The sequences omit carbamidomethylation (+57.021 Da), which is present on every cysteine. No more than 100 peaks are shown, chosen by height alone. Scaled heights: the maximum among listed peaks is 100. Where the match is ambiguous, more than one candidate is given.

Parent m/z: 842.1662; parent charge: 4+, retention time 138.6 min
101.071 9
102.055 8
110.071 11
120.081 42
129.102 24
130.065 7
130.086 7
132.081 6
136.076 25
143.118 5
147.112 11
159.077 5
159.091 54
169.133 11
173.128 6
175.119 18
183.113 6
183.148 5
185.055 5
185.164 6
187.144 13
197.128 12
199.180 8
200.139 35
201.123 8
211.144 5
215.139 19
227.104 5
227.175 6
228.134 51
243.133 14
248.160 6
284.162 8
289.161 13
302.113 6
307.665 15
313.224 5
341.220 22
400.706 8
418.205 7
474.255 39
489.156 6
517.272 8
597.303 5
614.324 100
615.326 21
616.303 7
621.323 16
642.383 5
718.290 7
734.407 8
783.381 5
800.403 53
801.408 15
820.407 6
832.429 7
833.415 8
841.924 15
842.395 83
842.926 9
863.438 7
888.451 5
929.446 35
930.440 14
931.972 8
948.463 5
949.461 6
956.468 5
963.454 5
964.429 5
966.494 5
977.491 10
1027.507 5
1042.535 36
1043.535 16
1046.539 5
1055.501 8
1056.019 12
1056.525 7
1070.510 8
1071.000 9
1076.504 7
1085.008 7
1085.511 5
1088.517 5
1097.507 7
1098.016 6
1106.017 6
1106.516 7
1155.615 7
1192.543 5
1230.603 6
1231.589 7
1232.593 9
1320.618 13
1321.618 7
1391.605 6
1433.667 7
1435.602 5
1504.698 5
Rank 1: ITSNSGFLGLTFHLYSGDNDAILEWPVENR
Chance of being right: 90%
Modified residues: none
Matched intensity: 48%
Bond coverage: 11 of 29
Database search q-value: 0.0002
Observed mass: 3364.636 Da
Peak labels:
175.119,y1
289.161,y2
418.205,y3
517.272,y4
614.324,y5
307.665,y5^2
800.403,y6
400.706,y6^2
929.446,y7
1042.535,y8
1155.615,y9
215.139,b2
1070.510,b20^2
1106.017,b21^2
597.303,y5-NH3
783.381,y6-NH3
1055.501,y18-H2O^2
197.128,b2-H2O
284.162,b3-H2O
1097.507,b21-NH3^2
187.144,a2
199.180,internal-IL-CO
227.175,internal-IL
243.133,internal-LE
102.055,Imm-E
110.071,Imm-H
120.081,Imm-F
136.076,Imm-Y
159.091,Imm-W
615.326,y5 isotope
801.408,y6 isotope
1043.535,y8 isotope
1098.016,b21-NH3^2 isotope
1106.516,b21^2 isotope

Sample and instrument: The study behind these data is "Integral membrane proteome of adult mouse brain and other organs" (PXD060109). Derived from Mus musculus. Recorded for this sample: genotype: wild type; material: intestine; extract: integral membrane fraction (carbonate-extracted); time: adult. Proteins were subjected to digestion with trypsin.